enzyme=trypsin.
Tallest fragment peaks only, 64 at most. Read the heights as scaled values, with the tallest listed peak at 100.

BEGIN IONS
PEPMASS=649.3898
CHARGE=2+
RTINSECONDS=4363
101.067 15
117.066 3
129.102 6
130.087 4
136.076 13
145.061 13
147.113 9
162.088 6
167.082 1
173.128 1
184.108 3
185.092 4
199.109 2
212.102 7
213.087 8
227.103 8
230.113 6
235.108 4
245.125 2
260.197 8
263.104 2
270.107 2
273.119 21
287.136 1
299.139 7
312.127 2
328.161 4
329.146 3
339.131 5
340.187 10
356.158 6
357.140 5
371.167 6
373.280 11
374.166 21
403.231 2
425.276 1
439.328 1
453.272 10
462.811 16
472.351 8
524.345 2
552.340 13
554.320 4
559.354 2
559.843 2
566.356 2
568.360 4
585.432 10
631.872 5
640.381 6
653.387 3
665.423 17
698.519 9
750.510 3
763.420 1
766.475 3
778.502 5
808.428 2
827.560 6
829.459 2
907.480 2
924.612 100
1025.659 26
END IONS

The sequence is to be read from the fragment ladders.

The precursor sits at m/z 649.3898 with charge 2+, so the neutral mass is 1296.765 Da.

y series, C-terminal residue first, counted from water plus a proton (19.018):
y1 147.113: +128.095 = K
y2 260.197: +113.084 = L/I
y3 373.280: +113.083 = L/I
y4 472.351: +99.071 = V
y5 585.432: +113.081 = L/I
y6 698.519: +113.087 = L/I
y7 827.560: +129.041 = E
y8 924.612: +97.052 = P
y9 1025.659: +101.047 = T
Step from the last y ion to MH+: 272.11 = a stretch that the mass alone does not identify

The b series is read from the N-terminus and starts from a proton (1.007):
b2 145.061: +144.054 = tentatively G + S, order unknown
b3 273.119: +128.058 = Q
b4 374.166: +101.047 = T

So far the sequence reads [144.054 Da]QTPELLVLLK, with masses in place of the unread parts. L = Leu or Ile.

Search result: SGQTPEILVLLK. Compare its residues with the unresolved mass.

- SG: calculated 144.053, observed 144.054
The whole peptide comes to 1296.765 Da, against 1296.765 measured.

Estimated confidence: almost certain
Annotated peaks: {"y8": 924.61, "y9": 1025.66, "b4": 374.17, "b3": 273.12, "int. PEILVL": 665.42, "y8²⁺": 462.81, "b2": 145.06, "int. PEILV": 552.34, "y3": 373.28, "int. PEIL": 453.27, "y5": 585.43, "int. PEI": 340.19, "y1": 147.11, "y6": 698.52, "y4": 472.35, "y2": 260.20, "int. PE": 227.10, "int. QT-H2O": 212.10, "y7": 827.56, "b4-H2O": 356.16, "precursor-H2O²⁺": 640.38, "y1-H2O": 129.10, "int. QT": 230.11, "b4-NH3": 357.14, "y1-NH3": 130.09, "y10-H2O²⁺": 568.36, "a2": 117.07, "b9-H2O": 907.48, "int. TP": 199.11, "a3": 245.13, "int. ILVL": 439.33, "int. GQT": 287.14}